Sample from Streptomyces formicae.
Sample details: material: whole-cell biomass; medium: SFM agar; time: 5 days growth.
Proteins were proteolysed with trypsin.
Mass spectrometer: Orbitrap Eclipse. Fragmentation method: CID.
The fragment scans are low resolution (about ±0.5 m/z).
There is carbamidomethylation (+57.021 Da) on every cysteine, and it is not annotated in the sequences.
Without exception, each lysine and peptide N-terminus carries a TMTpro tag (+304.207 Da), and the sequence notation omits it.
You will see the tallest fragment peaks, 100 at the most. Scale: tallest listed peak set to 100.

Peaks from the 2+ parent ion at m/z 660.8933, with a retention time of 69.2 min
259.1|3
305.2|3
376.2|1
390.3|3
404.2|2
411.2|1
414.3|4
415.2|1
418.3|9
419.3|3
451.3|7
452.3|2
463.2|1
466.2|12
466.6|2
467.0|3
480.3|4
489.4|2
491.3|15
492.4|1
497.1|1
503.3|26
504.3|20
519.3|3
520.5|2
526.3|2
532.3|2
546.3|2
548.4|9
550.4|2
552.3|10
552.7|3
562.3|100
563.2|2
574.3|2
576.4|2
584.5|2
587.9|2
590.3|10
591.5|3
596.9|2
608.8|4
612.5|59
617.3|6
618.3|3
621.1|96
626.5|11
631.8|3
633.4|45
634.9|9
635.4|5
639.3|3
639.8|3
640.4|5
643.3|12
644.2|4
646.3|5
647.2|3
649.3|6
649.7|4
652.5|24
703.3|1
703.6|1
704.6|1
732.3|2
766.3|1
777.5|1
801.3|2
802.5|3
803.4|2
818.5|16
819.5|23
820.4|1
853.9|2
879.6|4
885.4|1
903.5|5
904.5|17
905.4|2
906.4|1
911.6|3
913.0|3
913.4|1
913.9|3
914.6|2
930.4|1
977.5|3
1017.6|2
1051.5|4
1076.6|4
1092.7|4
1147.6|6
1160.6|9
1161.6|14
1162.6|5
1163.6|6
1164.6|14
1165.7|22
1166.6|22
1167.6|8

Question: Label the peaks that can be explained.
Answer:
390.3 → a1
418.3 → b1
419.3 → b1 13C
491.3 → a2
503.3 → y5
519.3 → b2
562.3 → a3
590.3 → b3
591.5 → b3 13C
802.5 → y8
803.4 → y8 13C
818.5 → b5
903.5 → y9

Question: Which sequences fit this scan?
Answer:
- LTALDSAVAR | 0.95

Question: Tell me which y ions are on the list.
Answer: y5, y8 and y9.

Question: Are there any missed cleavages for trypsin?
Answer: None.

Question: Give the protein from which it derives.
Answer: Penicillin amidase family protein (KY5_0496c, A0A291Q1Z8), residues 603 to 612.

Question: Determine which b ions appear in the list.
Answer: b1, b2, b3 and b5.